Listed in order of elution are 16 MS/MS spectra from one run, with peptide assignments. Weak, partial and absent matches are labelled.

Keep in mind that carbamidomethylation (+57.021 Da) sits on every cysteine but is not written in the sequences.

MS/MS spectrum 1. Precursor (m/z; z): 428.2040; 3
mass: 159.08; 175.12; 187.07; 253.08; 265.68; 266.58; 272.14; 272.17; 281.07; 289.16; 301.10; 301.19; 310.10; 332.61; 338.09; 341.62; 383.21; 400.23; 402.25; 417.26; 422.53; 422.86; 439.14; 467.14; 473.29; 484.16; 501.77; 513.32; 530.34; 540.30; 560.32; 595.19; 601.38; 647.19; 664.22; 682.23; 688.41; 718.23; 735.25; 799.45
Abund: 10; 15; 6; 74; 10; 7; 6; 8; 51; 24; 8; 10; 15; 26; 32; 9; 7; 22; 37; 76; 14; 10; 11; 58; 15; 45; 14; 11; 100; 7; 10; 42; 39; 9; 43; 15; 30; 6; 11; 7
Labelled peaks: none made
Assignment: no confident match

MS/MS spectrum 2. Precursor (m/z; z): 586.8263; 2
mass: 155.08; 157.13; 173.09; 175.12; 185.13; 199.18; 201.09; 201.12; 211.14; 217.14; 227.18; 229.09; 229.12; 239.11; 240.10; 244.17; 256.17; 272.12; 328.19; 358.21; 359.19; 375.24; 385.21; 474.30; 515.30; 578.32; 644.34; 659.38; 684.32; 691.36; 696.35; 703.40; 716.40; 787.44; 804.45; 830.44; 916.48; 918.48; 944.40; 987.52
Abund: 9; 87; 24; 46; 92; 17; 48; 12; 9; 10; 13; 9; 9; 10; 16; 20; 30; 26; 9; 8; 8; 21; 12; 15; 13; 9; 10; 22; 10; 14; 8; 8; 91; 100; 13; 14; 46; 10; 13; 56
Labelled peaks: y1 +R at 175.12, y3 +SI at 375.24, y4 +V at 474.30, y6 +GQ at 659.38, y7 +G at 716.40, y8 +A at 787.44, y9 +E at 916.48, y10 +A at 987.52, b2 +AL at 185.13, b3 +A at 256.17, b4 +E at 385.21, y3-17 at 358.21, a2 at 157.13, int. AE-28 at 173.09, int. AE at 201.09, int. SI at 201.12, int. AEA at 272.12
Assignment: ALAEAGGQVSIR with an M+1 precursor (confident)
Matched intensity: 74%

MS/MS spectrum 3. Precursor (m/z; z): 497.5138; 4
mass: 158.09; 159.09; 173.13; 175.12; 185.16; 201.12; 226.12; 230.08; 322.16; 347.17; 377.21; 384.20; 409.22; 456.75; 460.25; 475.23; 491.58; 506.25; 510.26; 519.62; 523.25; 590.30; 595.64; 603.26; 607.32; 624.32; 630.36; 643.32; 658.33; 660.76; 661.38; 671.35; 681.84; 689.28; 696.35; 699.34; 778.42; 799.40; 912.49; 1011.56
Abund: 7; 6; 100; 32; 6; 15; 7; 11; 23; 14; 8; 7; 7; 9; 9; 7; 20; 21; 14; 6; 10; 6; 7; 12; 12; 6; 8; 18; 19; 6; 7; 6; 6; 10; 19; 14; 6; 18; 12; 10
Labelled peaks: y1 +R at 175.12, y3 +TT at 377.21, y4 +E at 506.25, y5 +H at 643.32, y5^2+ at 322.16, y7 +GV at 799.40, y8 +L at 912.49, y8^2+ at 456.75, y9 +V at 1011.56, y14^2+ at 778.42, y16^3+ +ND at 595.64, b2 +SI at 201.12, y1-17 at 158.09, a2 at 173.13, int. ND at 230.08
Assignment: SINDSTDKIVLGVHETTR with an M+2 precursor (confident)
Matched intensity: 55%

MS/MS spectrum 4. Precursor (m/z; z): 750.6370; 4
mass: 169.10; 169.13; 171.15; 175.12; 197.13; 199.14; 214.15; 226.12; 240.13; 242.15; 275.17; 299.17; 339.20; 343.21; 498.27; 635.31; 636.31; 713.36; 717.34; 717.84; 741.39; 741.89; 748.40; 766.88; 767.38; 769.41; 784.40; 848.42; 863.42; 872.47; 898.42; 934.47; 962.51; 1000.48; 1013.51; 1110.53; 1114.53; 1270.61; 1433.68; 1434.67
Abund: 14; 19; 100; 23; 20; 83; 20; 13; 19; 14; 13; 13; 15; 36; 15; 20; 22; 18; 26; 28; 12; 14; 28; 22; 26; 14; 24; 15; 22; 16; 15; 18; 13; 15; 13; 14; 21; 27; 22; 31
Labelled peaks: y1 +R at 175.12, y3 +PA at 343.21, y5 +YE at 635.31, y6 +I at 748.40, y7 +D at 863.42, y8 +H at 1000.48, y9 +N at 1114.53, y11 +GV at 1270.61, y12 +Y at 1433.68, y12^2+ at 717.34, y13^2+ +V at 766.88, y23^3+ at 848.42, b2 +VV at 199.14, a2 at 171.15, int. AP at 169.10, int. PV-28 at 169.13, int. PV at 197.13, int. ANI at 299.17, y5 iso1 at 636.31, y12^2+ iso1 at 717.84, y13^2+ iso1 at 767.38, y12 iso1 at 1434.67
Assignment: VVVSAPVKDGDTANIVYGVNHDIYEPAR with an M+1 precursor (fairly confident)
Matched intensity: 69%

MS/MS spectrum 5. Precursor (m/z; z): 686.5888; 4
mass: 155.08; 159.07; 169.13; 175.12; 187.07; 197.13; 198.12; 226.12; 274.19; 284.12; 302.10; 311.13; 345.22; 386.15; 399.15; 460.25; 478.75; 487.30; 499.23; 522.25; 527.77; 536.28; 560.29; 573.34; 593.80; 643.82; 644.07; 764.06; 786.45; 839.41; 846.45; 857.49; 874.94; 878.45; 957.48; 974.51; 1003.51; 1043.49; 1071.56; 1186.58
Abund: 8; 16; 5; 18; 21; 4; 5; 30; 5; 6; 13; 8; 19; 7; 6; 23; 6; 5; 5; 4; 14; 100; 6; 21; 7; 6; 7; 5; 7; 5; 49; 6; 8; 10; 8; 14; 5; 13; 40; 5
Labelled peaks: y4 at 487.30, y7 +AID at 786.45, y8 +A at 857.49, y16^2+ at 874.94, y25^4+ at 643.82, y25^4+ iso1 at 644.07
Assignment: GNPGEN(deam)GLAALPGREDEAHAAIDQAIR (tentative); alternatively GN(deam)PGENGLAALPGREDEAHAAIDQAIR (doubtful)
The site of the modification is ambiguous.

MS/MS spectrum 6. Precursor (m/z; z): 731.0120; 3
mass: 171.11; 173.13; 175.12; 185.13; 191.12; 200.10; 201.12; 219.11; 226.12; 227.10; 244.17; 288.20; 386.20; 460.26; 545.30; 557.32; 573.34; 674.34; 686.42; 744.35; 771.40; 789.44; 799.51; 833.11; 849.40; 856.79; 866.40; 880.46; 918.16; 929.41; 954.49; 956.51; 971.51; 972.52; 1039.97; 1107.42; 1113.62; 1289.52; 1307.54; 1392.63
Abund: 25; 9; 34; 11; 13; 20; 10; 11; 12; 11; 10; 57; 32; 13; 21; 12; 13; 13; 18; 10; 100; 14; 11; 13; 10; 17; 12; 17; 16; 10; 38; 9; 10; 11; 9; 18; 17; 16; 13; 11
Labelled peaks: y1 +R at 175.12, y2 +I at 288.20, y5 +GEA at 545.30, y6 +E at 674.34, y7 +P at 771.40, y7^2+ at 386.20, y9 +SI at 971.51, b2 +LG at 171.11, b10 at 1107.42, b12 +IS at 1307.54, y9-17 at 954.49, b12-18 at 1289.52, int. IS-28 at 173.13, int. AI at 185.13, int. IS at 201.12, int. PE at 227.10, y9 iso1 at 972.52
Assignment: LGYTGEDGYEISIPEGEAIR with a sodium ion in place of a proton (+21.982 Da); the site is not settled (fairly confident)

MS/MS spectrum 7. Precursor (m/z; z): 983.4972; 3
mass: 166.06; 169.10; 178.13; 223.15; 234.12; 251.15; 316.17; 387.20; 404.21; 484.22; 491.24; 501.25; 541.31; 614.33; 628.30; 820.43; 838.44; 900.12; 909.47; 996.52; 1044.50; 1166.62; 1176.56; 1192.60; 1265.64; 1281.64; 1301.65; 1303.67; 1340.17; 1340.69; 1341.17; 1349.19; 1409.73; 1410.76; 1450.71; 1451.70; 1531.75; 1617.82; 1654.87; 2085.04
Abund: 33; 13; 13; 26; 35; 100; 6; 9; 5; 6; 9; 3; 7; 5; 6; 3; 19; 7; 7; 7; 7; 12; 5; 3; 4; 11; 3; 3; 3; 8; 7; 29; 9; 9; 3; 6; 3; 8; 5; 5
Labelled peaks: y4 at 404.21, y5 +S at 491.24, y6 +H at 628.30, y8 +PL at 838.44, y9 +A at 909.47, y10 +S at 996.52, y12 +GL at 1166.62, y13 +D at 1281.64, y14 +K at 1409.73, y24^2+ at 1265.64, b2 +LH at 251.15, b25^2+ at 1301.65, y8-18 at 820.43, y26-17^2+ at 1341.17, a2 at 223.15, int. PA at 169.10, int. PAF at 316.17, int. PAFA at 387.20
Assignment: LHPAFAN(deam)LTEAEMIKDGLSAPLHSGAEK (tentative); alternatively LHPAFANLTEAEMIKDGLSAPLHSGAEK with an M+1 precursor (doubtful)
A deamidated peptide is hard to tell from a heavier isotope of the unmodified one.

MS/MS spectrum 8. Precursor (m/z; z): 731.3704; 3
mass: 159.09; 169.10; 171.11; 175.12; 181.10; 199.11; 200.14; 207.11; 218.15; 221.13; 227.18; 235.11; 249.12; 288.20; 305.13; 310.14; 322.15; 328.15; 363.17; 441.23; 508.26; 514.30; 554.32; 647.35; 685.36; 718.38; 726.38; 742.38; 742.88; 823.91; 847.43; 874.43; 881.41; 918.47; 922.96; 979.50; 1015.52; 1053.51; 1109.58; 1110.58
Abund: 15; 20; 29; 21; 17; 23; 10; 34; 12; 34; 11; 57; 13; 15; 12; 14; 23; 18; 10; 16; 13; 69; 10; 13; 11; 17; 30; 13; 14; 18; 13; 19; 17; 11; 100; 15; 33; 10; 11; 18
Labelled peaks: none made
Assignment: unassigned

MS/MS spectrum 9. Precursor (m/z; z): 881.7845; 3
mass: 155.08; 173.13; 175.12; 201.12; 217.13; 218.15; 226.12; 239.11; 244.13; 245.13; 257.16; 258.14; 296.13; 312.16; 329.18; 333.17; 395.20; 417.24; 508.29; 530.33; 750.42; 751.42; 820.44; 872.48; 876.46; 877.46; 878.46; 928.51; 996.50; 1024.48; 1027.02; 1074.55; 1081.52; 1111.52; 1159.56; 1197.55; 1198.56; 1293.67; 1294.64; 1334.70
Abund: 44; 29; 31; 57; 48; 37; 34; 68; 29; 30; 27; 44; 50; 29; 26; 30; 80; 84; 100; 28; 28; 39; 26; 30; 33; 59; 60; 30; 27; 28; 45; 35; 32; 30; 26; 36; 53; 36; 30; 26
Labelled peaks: y19^2+ at 1027.02, b2 +VT at 201.12, b11 at 1293.67, y2-18 at 257.16, y2-17 at 258.14, y8-17 at 876.46, a2 at 173.13
Assignment: VTFDKPTPFPYGPFVGGESPIIQK, carrying a sodium ion in place of a proton (+21.982 Da) at an undetermined site (tentative)

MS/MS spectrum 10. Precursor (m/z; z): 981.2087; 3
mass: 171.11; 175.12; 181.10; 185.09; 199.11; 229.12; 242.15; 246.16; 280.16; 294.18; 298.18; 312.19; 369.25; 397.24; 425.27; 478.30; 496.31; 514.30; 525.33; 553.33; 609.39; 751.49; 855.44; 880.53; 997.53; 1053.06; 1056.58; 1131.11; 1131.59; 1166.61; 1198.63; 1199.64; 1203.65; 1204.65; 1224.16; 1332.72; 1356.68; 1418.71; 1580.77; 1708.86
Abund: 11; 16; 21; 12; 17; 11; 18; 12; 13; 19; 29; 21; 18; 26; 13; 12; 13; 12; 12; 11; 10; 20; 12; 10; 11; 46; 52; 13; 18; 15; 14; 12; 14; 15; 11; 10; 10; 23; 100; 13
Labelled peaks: y1 +R at 175.12, y5^2+ at 294.18, y14 at 1580.77, y15 +K at 1708.86, y19^2+ at 1053.06, y21^2+ +GV at 1131.11, y22^2+ +A at 1166.61, b5 at 496.31, b6 +L at 609.39, b5-18 at 478.30, int. LAG at 242.15, int. PSI-18 at 280.16, int. PSI at 298.18, int. PTL at 312.19, int. VPSI at 397.24, int. PTLL at 425.27, int. PSIVK at 525.33, int. PTLLAG at 553.33
Assignment: LAPTLLAGVPSIVKPATNSCYVTELAVR with an M+1 precursor (fairly confident)
Matched intensity: 54%

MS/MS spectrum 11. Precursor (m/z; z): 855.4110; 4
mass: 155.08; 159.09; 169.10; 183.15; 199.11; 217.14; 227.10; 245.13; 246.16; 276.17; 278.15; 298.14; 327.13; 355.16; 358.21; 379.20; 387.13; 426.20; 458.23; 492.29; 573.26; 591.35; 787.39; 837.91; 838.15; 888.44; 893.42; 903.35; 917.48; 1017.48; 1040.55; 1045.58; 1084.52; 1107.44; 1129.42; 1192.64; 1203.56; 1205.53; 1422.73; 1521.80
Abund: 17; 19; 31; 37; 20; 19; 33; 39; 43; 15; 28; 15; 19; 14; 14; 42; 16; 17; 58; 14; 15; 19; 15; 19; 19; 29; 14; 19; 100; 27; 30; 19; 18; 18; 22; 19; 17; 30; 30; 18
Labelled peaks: y2 +MK at 278.15, y3 +T at 379.20, y4 +I at 492.29, y5 +V at 591.35, y8 +PND at 917.48, y9 +K at 1045.58, y10 +F at 1192.64, y12 +TE at 1422.73, y13 +V at 1521.80, y19^2+ at 1040.55, b2 +AP at 169.10, b3 +E at 298.14, b10 at 1129.42, int. PND at 327.13, int. PEC at 387.13, int. PNDV at 426.20
Assignment: APECTTENFGPIGTGPFVVTEFKPNDVITMK with a sodium ion in place of a proton (+21.982 Da); the site is not settled (tentative)

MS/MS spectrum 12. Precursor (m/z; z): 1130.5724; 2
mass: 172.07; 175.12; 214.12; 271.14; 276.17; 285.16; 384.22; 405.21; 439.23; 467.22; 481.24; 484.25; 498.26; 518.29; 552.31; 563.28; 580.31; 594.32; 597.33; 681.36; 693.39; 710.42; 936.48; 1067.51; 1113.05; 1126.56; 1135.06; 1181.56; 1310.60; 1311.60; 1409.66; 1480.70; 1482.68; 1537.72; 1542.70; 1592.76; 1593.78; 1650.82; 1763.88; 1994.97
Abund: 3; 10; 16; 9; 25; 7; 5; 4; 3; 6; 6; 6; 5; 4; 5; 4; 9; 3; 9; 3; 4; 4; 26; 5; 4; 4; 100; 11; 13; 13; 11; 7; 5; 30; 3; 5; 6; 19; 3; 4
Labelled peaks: none made
Assignment: unknown

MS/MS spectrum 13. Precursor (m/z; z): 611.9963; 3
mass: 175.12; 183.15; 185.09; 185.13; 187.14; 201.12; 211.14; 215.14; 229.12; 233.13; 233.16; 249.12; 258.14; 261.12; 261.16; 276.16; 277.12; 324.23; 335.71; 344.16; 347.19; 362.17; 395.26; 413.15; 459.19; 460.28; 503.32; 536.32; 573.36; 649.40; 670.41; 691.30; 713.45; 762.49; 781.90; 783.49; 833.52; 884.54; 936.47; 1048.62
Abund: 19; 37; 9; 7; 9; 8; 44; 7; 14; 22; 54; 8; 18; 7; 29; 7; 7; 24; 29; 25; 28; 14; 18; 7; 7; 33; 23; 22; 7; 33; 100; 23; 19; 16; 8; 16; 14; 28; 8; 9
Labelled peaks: y1 +R at 175.12, y4 +TFL at 536.32, y5 +L at 649.40, y6 +L at 762.49, y7 +A at 833.52, y9 +SQ at 1048.62, a3 at 258.14
Assignment: DGLPSVTDSQALLTFLR with an M+1 precursor (fairly confident)
Matched intensity: 16%

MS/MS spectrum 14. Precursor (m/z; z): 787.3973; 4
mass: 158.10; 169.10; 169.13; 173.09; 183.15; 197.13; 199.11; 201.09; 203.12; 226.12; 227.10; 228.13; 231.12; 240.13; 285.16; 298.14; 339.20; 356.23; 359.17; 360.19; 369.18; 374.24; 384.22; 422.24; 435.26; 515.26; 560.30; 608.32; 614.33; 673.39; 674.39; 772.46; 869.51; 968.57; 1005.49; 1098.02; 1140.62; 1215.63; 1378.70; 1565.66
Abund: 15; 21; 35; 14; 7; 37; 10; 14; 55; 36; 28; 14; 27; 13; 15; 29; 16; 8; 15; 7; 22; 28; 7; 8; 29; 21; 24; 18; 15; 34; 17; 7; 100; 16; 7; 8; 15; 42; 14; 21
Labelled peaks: y4 at 374.24, y6 +AD at 560.30, y7 +I at 673.39, y8 +V at 772.46, y9 +P at 869.51, y9^2+ at 435.26, y10 +V at 968.57, y12 +GD at 1140.62, y22^2+ at 1098.02, b2 +MV at 231.12, b4 +AG at 359.17, b6 +VG at 515.26, b7 +V at 614.33, y4-18 at 356.23, a2 at 203.12, int. VP-28 at 169.13, int. TA at 173.09, int. VP at 197.13, int. PQ at 226.12, int. VAG at 228.13, int. AGVG at 285.16, int. PQL at 339.20, int. GDVP at 369.18
Assignment: MVAGVGVPQLTAIMDCAQAAGDVPVIADGGIK and a sodium ion in place of a proton (+21.982 Da), position not fixed by the fragments (tentative)

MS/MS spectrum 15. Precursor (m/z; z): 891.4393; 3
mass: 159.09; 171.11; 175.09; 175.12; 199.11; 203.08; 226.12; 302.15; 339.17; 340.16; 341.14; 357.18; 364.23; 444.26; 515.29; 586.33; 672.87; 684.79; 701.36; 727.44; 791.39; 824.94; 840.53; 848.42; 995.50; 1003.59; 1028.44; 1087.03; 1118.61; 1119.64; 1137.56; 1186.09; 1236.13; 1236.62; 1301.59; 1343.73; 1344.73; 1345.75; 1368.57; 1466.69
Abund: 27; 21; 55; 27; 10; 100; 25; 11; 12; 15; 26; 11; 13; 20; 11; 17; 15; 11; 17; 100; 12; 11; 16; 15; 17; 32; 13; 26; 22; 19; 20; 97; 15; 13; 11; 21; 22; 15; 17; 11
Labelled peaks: y1 +R at 175.12, y6 at 727.44, y6^2+ at 364.23, y7 +L at 840.53, y8 +Y at 1003.59, y9 +D at 1118.61, y11 +PQ at 1343.73, y18^2+ at 1087.03, y19^2+ +T at 1137.56, y20^2+ +P at 1186.09, b2 +AM at 203.08, b3 +V at 302.15, a2 at 175.09, int. PT-28 at 171.11, int. PT at 199.11, int. PQ at 226.12, int. PQD at 341.14, int. PTGT at 357.18, y11 iso1 at 1344.73
Assignment: AMVPTGTFEELMPQDYLPTQLLR plus a sodium ion in place of a proton (+21.982 Da), site not determined (tentative)

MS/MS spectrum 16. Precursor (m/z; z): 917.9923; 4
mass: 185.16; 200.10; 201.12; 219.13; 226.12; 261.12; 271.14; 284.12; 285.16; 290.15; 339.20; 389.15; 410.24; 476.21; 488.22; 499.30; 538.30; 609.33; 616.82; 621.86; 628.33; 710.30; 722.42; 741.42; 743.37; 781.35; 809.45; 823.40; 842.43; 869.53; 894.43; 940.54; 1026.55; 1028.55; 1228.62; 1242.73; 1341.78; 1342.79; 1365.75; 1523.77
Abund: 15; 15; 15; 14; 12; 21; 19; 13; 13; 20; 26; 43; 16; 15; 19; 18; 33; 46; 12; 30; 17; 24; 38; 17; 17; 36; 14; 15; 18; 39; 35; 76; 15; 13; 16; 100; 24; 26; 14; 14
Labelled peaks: y5 at 499.30, y6 +E at 628.33, y7 +D at 743.37, y8 +V at 842.43, y10 +AL at 1026.55
Assignment: TASIELPEPLEAIDPADLLAENPQLALVDEPGVAR with an M+2 precursor (tentative); alternatively MEQVLGDIDKVILDGEGSGSQGVVPYLPLNELRK (doubtful)
Another sequence also explains some of the peaks.

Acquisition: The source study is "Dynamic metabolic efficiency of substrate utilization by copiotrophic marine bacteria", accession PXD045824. Species listed for the study: Alteromonas macleodii and Ruegeria pomeroyi DSS-3. The proteins were cleaved with trypsin. Acquired on Orbitrap Fusion.